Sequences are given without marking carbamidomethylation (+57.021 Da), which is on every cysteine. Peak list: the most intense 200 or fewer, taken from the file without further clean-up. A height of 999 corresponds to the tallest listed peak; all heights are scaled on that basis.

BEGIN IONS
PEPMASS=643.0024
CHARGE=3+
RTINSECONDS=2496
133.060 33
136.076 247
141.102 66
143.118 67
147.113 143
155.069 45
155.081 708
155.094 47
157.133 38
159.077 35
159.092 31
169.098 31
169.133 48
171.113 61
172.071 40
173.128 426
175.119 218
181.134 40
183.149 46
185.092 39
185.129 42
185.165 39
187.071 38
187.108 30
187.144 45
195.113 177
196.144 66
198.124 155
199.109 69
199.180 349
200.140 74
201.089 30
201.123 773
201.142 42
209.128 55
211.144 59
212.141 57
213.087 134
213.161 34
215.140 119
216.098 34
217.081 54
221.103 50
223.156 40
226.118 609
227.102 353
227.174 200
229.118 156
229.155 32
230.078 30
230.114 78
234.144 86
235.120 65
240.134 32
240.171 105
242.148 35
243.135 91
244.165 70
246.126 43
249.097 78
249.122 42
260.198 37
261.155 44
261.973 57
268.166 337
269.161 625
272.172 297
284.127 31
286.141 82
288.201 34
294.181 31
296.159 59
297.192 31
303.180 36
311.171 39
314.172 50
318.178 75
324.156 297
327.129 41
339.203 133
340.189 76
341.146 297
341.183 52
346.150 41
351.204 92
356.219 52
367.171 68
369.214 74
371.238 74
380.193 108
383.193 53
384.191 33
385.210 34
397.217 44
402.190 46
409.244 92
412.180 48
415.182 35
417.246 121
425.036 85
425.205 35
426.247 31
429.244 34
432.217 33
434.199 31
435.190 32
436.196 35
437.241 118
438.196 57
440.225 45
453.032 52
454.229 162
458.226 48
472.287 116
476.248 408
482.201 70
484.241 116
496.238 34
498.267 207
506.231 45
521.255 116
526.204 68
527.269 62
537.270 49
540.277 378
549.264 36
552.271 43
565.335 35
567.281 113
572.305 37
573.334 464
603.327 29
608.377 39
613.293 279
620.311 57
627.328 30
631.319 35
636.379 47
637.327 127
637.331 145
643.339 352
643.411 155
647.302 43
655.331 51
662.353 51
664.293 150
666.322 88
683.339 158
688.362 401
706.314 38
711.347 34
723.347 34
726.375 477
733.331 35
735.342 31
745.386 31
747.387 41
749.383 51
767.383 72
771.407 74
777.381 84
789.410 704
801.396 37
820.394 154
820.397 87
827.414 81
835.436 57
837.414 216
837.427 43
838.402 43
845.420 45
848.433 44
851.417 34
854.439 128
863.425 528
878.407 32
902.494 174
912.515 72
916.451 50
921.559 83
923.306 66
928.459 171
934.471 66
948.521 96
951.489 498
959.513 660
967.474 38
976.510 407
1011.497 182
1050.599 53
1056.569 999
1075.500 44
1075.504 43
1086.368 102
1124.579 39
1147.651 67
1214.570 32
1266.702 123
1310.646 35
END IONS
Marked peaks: y2 at 269.161; y3 at 397.217; y4 at 498.267; y5 at 613.293; y6 at 726.375; y7 at 854.439; y8 at 951.489; y8++ at 476.248; b2 at 200.140; b3 at 297.192; b5 at 540.277; b6 at 637.331; b8 at 863.425; b8++ at 432.217; b9 at 976.510; y3-NH3 at 380.193; y7-NH3 at 837.414; y8-NH3 at 934.471; y13-H2O++ at 749.383; b8-H2O at 845.420; a8 at 835.436; a9 at 948.521; precursor-NH3+++ at 637.327; internal-PPE at 324.156; internal-LPQ at 339.203; internal-PEL at 340.189; internal-PDQ at 341.146; internal-TQH at 367.171; internal-APDQ at 412.180; internal-PPEL at 437.241; internal-PDQP at 438.196; internal-PQLD at 454.229; internal-QLDT at 458.226; internal-DTQH at 482.201; internal-PPELPQ at 662.353; internal-PDQPPE at 664.293; internal-PQLDTQ at 683.339
Potential peptides:
- KAPDQPPELPQLDTQHL: 99%
Modified residues: none | Mass error: +0.4 ppm | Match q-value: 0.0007 | Organism: Canis lupus | Observed mass: 1925.985 Da
Another precursor seems to contribute: DIPGLTDTTVPR [z=2] - y1 at 175.119; b2 at 229.118; y2 at 272.172; y3 at 371.238; b4 at 383.193; y4 at 472.287; y5 at 573.334; y6 at 688.362; y7 at 789.410; y8 at 902.494; y9 at 959.513; y10 at 1056.569

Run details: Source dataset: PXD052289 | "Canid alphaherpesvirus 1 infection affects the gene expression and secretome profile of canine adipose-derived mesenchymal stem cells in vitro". Species: Canis lupus familiaris. Experimental condition: material: secretome (conditioned medium) of adipose-derived mesenchymal stem cells; medium: DMEM low glucose. Proteins were subjected to digestion with trypsin. Data acquired on Q Exactive Plus.